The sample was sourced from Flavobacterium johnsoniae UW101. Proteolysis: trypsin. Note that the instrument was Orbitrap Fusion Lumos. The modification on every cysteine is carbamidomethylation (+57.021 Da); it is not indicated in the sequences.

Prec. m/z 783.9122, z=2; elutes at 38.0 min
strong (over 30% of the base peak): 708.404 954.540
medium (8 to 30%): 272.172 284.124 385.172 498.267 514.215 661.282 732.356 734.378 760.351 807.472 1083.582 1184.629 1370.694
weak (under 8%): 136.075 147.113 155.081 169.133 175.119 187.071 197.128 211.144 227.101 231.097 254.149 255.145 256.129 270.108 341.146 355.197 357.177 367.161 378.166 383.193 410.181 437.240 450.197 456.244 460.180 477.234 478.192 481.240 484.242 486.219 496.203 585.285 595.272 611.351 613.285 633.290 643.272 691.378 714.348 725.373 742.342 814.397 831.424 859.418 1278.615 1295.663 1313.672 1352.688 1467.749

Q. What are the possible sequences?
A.
1) VPGETEFVPLPEPR: firm

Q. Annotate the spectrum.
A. 155.081 -> int(PG); 169.133 -> a2; 175.119 -> y1; 187.071 -> int(GE); 197.128 -> b2; 211.144 -> int(PL); 227.101 -> int(PE); 231.097 -> int(ET); 254.149 -> b3; 255.145 -> y2-NH3; 272.172 -> y2; 284.124 -> int(PGE); 355.197 -> a4; 378.166 -> int(TEF); 383.193 -> b4; 385.172 -> int(PGET); 437.240 -> int(PLPE); 456.244 -> a5; 477.234 -> int(TEFV); 481.240 -> y4-NH3; 484.242 -> b5; 498.267 -> y4; 514.215 -> int(PGETE); 585.285 -> a6; 595.272 -> b6-H2O; 611.351 -> y5; 613.285 -> b6; 661.282 -> int(PGETEF); 691.378 -> y6-NH3; 708.404 -> y6; 725.373 -> y13-H2O(2+); 732.356 -> a7; 734.378 -> y13(2+); 742.342 -> b7-H2O; 760.351 -> b7; 807.472 -> y7; 831.424 -> a8; 859.418 -> b8; 954.540 -> y8; 1083.582 -> y9; 1184.629 -> y10; 1295.663 -> b12; 1313.672 -> y11; 1352.688 -> y12-H2O; 1370.694 -> y12; 1467.749 -> y13

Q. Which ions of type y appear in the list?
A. y1, y2, y4, y5, y6, y7, y8, y9, y10, y11, y12 and y13.

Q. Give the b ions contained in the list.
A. b2, b3, b4, b5, b6, b7, b8 and b12.

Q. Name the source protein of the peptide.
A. Pirin domain protein (Fjoh_3490, A5FE66), residues 278 to 291.